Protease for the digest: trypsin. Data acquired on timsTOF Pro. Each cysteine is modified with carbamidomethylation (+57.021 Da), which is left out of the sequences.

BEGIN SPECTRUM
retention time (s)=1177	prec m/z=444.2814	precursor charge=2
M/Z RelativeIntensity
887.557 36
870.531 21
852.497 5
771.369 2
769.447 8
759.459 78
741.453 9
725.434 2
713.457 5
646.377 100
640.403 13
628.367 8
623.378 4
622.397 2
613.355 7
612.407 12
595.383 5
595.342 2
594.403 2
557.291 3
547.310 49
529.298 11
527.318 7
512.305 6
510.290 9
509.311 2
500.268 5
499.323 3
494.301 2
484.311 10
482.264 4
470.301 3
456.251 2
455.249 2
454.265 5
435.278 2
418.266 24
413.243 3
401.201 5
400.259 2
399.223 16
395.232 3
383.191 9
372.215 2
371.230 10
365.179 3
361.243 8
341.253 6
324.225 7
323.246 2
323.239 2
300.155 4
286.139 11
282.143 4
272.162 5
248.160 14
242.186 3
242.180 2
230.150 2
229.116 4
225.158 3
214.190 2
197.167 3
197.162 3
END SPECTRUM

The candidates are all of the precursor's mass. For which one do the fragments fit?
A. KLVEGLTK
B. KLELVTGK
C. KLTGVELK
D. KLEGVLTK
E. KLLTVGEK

A, sequence KLVEGLTK.

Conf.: high, 99%
Peak identities: a2 = 214.190; b2-NH3 = 225.158; internal VE = 229.116; y2-H2O = 230.150; b2 = 242.186; y2 = 248.160; internal GLT = 272.162; internal EGL-H2O = 282.143; internal VEG = 286.139; internal EGL = 300.155; b3-H2O = 323.246; b3-NH3 = 324.225; b3 = 341.253; y3 = 361.243; b7++ = 371.230; internal LVEG = 399.223; y4-H2O = 400.259; internal EGLT = 401.201; y4 = 418.266; p-H2O++ = 435.278; b4 = 470.301; a5 = 499.323; b5-H2O = 509.311; b5-NH3 = 510.290; b5 = 527.318; y5-H2O = 529.298; y5 = 547.310; a6 = 612.407; b6-H2O = 622.397; b6-NH3 = 623.378; y6-H2O = 628.367; b6 = 640.403; y6 = 646.377; a7 = 713.457; b7 = 741.453; y7 = 759.459; p = 887.557